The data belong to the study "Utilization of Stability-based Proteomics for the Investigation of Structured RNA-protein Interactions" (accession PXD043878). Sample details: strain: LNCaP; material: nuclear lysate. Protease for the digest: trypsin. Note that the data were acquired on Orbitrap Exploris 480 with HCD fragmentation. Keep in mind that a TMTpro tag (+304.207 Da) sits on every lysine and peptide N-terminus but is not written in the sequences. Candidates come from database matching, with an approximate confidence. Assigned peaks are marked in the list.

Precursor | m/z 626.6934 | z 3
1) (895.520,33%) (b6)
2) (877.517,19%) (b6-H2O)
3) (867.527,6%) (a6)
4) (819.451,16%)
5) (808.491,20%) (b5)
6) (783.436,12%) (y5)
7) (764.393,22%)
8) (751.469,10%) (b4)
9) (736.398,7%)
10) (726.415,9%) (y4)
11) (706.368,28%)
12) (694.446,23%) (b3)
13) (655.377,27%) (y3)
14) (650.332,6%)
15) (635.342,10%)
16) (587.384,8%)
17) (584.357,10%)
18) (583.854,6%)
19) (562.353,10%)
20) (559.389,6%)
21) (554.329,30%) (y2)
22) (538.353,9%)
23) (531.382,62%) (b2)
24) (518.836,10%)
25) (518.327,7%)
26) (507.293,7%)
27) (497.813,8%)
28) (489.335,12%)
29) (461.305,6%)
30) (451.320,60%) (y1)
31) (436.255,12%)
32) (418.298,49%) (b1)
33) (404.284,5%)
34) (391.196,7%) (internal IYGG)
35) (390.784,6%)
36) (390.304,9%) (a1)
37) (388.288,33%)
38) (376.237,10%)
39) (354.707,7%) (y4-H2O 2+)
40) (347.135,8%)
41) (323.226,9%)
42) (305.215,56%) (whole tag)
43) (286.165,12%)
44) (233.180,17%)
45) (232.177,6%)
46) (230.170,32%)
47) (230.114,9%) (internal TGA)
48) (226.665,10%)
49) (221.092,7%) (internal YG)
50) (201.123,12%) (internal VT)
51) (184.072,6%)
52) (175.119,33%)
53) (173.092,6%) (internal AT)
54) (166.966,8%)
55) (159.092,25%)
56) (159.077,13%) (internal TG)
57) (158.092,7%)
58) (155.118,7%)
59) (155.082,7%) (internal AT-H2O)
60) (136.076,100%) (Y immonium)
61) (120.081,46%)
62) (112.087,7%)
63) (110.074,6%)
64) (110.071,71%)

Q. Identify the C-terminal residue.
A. Lysine, K.

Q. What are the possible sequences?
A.
1. IIYGGSVTGATCK, probability 99%

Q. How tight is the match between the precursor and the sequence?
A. Calculation gives m/z 626.6932, hence an error of +0.3 ppm.